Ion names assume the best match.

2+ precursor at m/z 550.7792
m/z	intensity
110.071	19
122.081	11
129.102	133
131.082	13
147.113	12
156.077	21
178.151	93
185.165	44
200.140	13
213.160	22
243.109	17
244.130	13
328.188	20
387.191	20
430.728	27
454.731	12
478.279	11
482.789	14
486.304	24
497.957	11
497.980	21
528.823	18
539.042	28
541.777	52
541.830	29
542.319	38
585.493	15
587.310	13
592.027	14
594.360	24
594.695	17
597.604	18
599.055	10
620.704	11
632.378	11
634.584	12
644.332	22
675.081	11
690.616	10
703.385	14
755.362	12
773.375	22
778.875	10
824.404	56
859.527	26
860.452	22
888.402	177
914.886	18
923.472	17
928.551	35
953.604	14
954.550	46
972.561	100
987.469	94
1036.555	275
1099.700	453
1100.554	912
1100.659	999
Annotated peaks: 1100.554 (p), 888.402 (y7), 129.102 (y1-H2O), 987.469 (y8), 824.404 (y7-CH4SO), 541.777 (p-H2O(2+)), 185.165 (a2), 644.332 (y5), 773.375 (y6), 213.160 (b2), 387.191 (y6(2+)), 328.188 (b3), 110.071 (imm. H), 923.472 (y8-CH4SO), 587.310 (y4), 147.113 (y1), 755.362 (y6-H2O)
Peptide matches: {"IVDEGHRM[Oxidation]K": "strong, 90%"}
Modified residues: oxidation on M8
Theoretical neutral mass: 1099.5444 Da
Precursor mass error: -0.5 ppm
Explained intensity: 39%
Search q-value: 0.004
Stretches of unproven order: H6-M8

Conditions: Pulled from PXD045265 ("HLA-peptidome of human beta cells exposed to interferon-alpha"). organism=Homo sapiens. The sample: strain: ECN90 beta-cell line; material: pancreatic beta cells; treatment: interferon-alpha; fraction: odd HPLC fractions pool. Keep in mind that nobody digested this sample with a protease before measuring it. MS instrument: Q Exactive HF.